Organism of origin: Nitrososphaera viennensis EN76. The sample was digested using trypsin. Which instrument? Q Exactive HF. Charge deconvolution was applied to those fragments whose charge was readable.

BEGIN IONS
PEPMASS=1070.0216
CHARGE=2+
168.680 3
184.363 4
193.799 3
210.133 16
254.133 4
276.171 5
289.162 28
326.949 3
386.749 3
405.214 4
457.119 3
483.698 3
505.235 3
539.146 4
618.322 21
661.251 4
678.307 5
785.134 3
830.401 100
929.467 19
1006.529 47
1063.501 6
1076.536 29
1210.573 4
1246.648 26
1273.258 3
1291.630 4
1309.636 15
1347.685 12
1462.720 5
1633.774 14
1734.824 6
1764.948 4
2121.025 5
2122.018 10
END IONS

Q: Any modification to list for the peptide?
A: No, there is none to report.

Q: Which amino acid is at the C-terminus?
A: Arginine [R].

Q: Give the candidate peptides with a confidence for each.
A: FKETGDNTGIFVPDITDNR, firm

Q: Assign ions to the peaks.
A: 830.401 = y(7) | 1076.536 = y(9) | 289.162 = y(2) | 1246.648 = y(11) | 618.322 = y(5) | 929.467 = y(8) | 1309.636 = b(12) | 1633.774 = y(15) | 1347.685 = y(12) | 1734.824 = y(16) | 1063.501 = b(10) | 276.171 = b(2) | 678.307 = b(6) | 1291.630 = b(12)-H2O | 1210.573 = b(11) | 405.214 = b(3) | 505.235 = y(4)

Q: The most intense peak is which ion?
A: You are looking at y(7) at m/z 830.401, which corresponds to the last 7 residues (PDITDNR), charge 1+.

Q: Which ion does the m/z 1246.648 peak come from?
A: The peak at m/z 1246.648 is assigned to y(11), which represents the last 11 residues (GIFVPDITDNR), charge 1+.